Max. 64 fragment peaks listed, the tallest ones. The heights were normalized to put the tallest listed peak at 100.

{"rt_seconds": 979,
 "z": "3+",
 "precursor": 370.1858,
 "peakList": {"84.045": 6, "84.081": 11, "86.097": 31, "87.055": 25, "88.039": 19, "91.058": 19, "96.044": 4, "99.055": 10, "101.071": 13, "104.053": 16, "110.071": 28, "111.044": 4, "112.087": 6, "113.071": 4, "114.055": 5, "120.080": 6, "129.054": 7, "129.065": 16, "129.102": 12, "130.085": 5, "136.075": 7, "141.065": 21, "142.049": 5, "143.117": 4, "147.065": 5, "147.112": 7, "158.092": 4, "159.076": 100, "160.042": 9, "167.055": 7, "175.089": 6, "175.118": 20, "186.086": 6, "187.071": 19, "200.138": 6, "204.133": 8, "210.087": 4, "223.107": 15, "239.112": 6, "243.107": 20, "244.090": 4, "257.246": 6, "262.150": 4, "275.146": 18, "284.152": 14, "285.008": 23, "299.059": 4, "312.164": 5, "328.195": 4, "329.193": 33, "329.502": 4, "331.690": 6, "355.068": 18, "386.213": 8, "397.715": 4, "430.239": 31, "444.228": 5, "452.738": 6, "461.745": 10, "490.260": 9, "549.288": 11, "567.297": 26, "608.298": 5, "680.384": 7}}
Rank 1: DAGANLHTPGR (firm)
Modified residues: none | Elemental formula: C45H73N17O16 | Calculated mass: 1107.5421 Da | Intensity explained: 62% | Protein match: Bifunctional chorismate mutase/prephenate dehydratase (pheA, A0A0K2G777) | Location: 41-51 | Taxon: Nitrospira moscoviensis | Observed mass: 1107.536 Da
Fragment assignments: {"86.097": "imm. L/I", "87.055": "imm. N", "88.039": "a1", "101.071": "internal AG-CO", "110.071": "imm. H", "112.087": "imm. R-NH3", "129.065": "internal AG", "158.092": "y1-NH3", "159.076": "a2", "175.118": "y1", "186.086": "internal AN", "187.071": "b2", "239.112": "internal HT", "243.107": "internal GAN", "244.090": "b3", "275.146": "y5-H2O²⁺", "284.152": "y5²⁺", "312.164": "y3-NH3", "329.193": "y3", "331.690": "y6-H2O²⁺", "397.715": "y7²⁺", "430.239": "y4", "452.738": "y9-H2O²⁺", "461.745": "y9²⁺", "549.288": "y5-H2O", "567.297": "y5", "680.384": "y6"}

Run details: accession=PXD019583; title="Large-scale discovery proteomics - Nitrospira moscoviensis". The sample analysed here came from Nitrospira moscoviensis. Sample details: run type: fraction series; strain: M-1; genome: NZ_CP011801.1; material: cells; medium: NOB mineral salts medium with nitrite; setting: membrane bioreactor, steady state; extract: soluble protein fraction, high pH reversed-phase fractionated; fraction: high pH fraction 2. Proteins were digested with trypsin. Note that the instrument was Q Exactive.